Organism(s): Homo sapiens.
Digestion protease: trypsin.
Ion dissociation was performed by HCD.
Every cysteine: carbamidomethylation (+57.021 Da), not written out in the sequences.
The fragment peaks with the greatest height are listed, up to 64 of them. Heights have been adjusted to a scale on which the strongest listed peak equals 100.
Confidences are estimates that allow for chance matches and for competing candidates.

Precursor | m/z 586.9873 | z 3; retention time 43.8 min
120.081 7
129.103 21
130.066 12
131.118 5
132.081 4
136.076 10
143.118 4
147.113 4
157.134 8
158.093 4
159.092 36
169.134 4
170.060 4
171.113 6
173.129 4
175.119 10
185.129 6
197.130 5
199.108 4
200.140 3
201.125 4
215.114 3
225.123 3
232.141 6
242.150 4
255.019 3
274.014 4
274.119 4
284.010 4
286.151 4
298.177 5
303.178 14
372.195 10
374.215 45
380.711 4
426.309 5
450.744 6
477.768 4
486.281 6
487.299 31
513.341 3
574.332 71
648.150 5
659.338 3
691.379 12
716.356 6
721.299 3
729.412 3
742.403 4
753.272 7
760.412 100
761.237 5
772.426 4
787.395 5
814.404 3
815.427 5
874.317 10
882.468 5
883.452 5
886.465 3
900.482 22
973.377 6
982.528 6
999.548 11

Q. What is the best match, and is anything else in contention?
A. LAKISSENGVWSIAAGR (0.99)

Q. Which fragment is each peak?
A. 175.119 y1, 232.141 y2, 303.178 y3, 374.215 y4, 487.299 y5, 574.332 y6, 760.412 y7, 380.711 y7^2, 185.129 b2, 426.309 b4, 513.341 b5, 729.412 b7, 900.482 b9, 450.744 b9^2, 999.548 b10, 158.093 y1-17, 215.114 y2-17, 286.151 y3-17, 742.403 y7-18, 372.195 y7-17^2, 882.468 b9-18, 883.452 b9-17, 982.528 b10-17, 157.134 a2, 173.129 int(IS-28), 200.140 int(AK), 201.125 int(IS), 274.119 int(WS), 159.092 Imm-W